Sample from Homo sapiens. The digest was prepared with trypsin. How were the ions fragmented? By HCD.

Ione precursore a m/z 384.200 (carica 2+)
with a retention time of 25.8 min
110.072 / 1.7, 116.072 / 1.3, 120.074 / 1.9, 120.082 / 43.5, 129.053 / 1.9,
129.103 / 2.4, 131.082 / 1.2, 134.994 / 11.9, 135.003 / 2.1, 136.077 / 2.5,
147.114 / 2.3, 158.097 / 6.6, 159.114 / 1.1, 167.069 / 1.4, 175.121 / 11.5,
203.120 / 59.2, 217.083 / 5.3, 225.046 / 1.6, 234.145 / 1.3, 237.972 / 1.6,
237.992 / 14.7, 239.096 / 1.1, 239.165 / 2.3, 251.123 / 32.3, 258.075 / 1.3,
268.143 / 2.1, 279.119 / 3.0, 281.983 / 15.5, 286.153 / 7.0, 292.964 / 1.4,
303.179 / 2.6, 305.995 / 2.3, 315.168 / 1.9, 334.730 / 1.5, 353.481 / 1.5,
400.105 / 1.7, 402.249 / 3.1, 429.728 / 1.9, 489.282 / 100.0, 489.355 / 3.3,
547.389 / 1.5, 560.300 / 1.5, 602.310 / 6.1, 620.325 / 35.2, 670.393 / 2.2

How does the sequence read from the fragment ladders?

The precursor is at m/z 384.200, its charge is 2+, and its neutral mass is 766.385 Da.

Reading the y ions from the C-terminus, with water plus a proton (19.018) as the start:
y1 175.121: +156.103 = R
y2 303.179: +128.058 = Q
y3 402.249: +99.070 = V
y4 489.282: +87.033 = S
y5 620.325: +131.043 = M
MH+ exceeds the last y ion by 147.07, corresponding to F

The matching peptide is FMSVQR; 766.380 Da is its calculated mass.

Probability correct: 99%
Fragment annotation:
175.121,y1
303.179,y2
402.249,y3
489.282,y4
620.325,y5
279.119,b2
286.153,y2-NH3
602.310,y5-H2O
251.123,a2
315.168,int. SVQ
120.082,immonium F